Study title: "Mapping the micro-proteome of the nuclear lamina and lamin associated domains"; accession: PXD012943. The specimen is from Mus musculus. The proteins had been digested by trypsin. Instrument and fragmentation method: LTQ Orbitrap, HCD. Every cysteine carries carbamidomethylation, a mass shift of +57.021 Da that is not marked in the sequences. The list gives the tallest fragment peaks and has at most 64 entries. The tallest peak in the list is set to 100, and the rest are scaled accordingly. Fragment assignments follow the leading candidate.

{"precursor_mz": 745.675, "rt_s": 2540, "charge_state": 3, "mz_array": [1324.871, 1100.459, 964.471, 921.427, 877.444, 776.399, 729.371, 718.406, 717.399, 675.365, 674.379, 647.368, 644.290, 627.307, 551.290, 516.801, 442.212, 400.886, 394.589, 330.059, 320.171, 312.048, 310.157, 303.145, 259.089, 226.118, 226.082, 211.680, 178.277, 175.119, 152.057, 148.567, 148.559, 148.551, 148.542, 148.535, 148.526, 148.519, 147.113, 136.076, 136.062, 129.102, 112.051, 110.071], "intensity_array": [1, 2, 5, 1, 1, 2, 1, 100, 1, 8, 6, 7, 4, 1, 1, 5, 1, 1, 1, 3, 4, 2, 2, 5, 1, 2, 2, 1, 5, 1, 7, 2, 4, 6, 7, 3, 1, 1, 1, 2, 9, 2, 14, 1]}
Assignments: y7 964.471, b5 644.290, y1-18 129.102, y5 776.399, y6 877.444, y1 147.113
Interpretation: KQEEEPQDDTASTSK[+226.0776]TSK
Certainty: speculative
Not ruled out: KQEEEPQDDTASTSKTSK[+226.0776] (speculative)
The peaks do not settle the modification site.